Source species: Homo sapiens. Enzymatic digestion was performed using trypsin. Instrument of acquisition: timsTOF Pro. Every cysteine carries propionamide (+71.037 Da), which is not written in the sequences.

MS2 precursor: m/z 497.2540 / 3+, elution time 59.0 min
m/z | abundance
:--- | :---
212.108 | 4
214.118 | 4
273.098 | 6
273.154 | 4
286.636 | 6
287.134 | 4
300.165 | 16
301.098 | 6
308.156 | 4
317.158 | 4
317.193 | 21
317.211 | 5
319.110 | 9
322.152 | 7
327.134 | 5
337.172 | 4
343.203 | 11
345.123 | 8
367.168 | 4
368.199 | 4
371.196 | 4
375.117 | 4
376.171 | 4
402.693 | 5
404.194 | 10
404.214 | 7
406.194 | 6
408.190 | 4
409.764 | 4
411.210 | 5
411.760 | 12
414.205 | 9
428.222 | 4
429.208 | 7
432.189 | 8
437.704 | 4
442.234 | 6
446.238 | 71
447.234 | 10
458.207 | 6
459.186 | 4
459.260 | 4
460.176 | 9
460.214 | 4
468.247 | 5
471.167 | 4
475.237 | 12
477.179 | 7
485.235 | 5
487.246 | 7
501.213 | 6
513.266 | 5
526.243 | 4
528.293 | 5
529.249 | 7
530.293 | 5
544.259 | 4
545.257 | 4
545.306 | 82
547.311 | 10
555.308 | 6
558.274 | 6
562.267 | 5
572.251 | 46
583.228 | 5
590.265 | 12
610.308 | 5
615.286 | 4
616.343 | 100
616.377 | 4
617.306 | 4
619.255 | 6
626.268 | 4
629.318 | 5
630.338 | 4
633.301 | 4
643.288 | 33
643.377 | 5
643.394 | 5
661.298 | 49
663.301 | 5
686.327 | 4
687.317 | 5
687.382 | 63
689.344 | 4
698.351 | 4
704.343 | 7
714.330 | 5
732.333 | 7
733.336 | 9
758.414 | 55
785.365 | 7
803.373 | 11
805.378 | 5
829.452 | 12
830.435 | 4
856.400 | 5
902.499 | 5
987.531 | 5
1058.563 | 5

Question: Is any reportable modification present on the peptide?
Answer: No, none to report.

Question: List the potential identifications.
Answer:
- CSGIASAAAAAVEAAR, probability 0.99

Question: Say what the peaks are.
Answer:
| m/z | ion |
|---|---|
| 317.193 | y3 +AAR |
| 446.238 | y4 +E |
| 545.306 | y5 +V |
| 273.154 | y5++ |
| 616.343 | y6 +A |
| 687.382 | y7 +A |
| 758.414 | y8 +A |
| 829.452 | y9 +A |
| 987.531 | y11 +SA |
| 1058.563 | y12 +A |
| 319.110 | b3 +CSG |
| 432.189 | b4 +I |
| 590.265 | b6 +AS |
| 661.298 | b7 +A |
| 732.333 | b8 +A |
| 803.373 | b9 +A |
| 300.165 | y3-NH3 |
| 428.222 | y4-H2O |
| 429.208 | y4-NH3 |
| 371.196 | y8-NH3++ |
| 442.234 | y10-NH3++ |
| 301.098 | b3-H2O |
| 572.251 | b6-H2O |
| 643.288 | b7-H2O |
| 714.330 | b8-H2O |
| 785.365 | b9-H2O |
| 856.400 | b10-H2O |
| 404.194 | a4 |
| 562.267 | a6 |
| 633.301 | a7 |
| 704.343 | a8 |
| 214.118 | internal AAA |